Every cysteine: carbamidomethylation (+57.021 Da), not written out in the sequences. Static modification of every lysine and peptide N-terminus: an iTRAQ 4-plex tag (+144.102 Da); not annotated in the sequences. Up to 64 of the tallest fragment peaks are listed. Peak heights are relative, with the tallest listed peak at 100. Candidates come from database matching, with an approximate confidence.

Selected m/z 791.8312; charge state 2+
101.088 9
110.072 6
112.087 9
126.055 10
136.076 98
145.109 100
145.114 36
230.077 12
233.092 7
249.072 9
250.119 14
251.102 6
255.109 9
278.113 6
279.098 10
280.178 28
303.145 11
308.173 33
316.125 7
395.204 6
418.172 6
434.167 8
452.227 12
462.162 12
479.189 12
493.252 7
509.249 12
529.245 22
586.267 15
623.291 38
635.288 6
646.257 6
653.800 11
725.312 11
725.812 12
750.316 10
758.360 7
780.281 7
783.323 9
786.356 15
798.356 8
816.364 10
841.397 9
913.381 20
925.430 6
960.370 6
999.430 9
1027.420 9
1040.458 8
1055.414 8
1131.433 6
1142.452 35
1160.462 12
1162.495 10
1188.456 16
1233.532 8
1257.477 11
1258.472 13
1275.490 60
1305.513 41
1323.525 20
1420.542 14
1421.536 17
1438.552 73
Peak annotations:
immonium R-NH3	112.087
immonium Y	136.076
whole tag	145.109
DN internal	230.077
y2	249.072
NY-CO internal	250.119
YD-CO internal	251.102
NY internal	278.113
YD internal	279.098
a1	280.178
b1	308.173
SGGN internal	316.125
b2	395.204
b3	452.227
b4	509.249
b8++	529.245
b9++	586.267
b5	623.291
b11++	725.312
b11++ isotope	725.812
a6	758.360
y6-NH3	780.281
p-NH3++	783.323
b6	786.356
b7-NH3	925.430
y7	960.370
b8-NH3	1040.458
y9	1131.433
y10	1188.456
y11-H2O	1257.477
y11-NH3	1258.472
y11	1275.490
Possible sequences:
* YSGGNYRDNYDN[+0.9840] | near certain
Molecular formula: C64[13C]3H91N18[15N]O26 | Calculated monoisotopic mass: 1581.6454 Da | Precursor error: +1.6 ppm | Intensity explained: 57% | Cleavages seen: 10 of 11 | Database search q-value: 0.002 | Neutral mass: 1581.648 Da

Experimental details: The origin of the sample is Mus musculus. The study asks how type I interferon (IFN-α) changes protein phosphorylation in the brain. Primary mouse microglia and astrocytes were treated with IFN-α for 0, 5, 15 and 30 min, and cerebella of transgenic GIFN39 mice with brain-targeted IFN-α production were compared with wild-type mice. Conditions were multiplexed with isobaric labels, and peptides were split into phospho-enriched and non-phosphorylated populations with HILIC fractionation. Conditions of this sample: material: primary astrocytes; extract: singly phosphorylated peptides; fraction: 2. enzyme=trypsin. The experiment used Q Exactive as its mass spectrometer.